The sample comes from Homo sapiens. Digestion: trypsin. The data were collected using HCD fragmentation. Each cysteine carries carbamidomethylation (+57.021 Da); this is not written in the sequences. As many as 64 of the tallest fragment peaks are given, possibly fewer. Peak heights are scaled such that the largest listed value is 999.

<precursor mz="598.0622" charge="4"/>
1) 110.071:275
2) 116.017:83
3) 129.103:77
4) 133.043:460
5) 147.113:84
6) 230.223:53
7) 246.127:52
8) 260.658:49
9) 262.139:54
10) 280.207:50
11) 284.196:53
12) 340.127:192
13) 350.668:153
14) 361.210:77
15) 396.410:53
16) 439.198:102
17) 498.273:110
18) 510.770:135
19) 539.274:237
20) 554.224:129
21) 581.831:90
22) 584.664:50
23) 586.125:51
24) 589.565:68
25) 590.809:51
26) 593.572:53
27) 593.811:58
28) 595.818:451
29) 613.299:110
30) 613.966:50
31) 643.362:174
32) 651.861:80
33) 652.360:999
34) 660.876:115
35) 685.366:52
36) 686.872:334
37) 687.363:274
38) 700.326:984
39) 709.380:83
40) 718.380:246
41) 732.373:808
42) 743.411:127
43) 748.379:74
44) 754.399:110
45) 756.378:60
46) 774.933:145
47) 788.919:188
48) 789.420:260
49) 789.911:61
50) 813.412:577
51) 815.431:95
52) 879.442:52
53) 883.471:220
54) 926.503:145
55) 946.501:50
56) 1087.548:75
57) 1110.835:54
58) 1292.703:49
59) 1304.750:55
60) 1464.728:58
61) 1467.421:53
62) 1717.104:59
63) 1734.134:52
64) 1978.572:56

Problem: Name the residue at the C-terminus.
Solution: Lysine (K).

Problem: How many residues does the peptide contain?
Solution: Residues: 22.

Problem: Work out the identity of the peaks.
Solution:
147.113  y1 +K
262.139  y2 +D
361.210  y3 +V
498.273  y4 +H
613.299  y5 +D
700.326  y6 +S
350.668  y6^2+
813.412  y7 +L
926.503  y8 +L
685.366  y12^2+
789.420  y14^2+ +AH
883.471  b9
510.770  b10^2+ +H
539.274  b11^2+ +G
595.818  b12^2+ +L
652.360  b13^2+ +L
732.373  b14^2+ +C
788.919  b15^2+ +L
946.501  b18^2+ +LSD
748.379  b21^3+ +HVD
129.103  y1-H2O
643.362  b13-H2O^2+
593.811  precursor-NH3^4+
284.196  internal GLL
340.127  internal SDH
439.198  internal SDHV
110.071  immonium H
133.043  immonium C(cam)

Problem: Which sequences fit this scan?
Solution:
#1 ELERGVAGAHGLLCLLSDHVDK (confident)

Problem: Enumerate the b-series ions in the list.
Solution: b9, b10, b11, b12, b13, b14, b15, b18 and b21.

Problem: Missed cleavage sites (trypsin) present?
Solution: The count is 1, after R4.

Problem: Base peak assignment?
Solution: The ion observed at m/z 652.360 is b13^2+. It represents the first 13 residues (ELERGVAGAHGLL), charge 2+.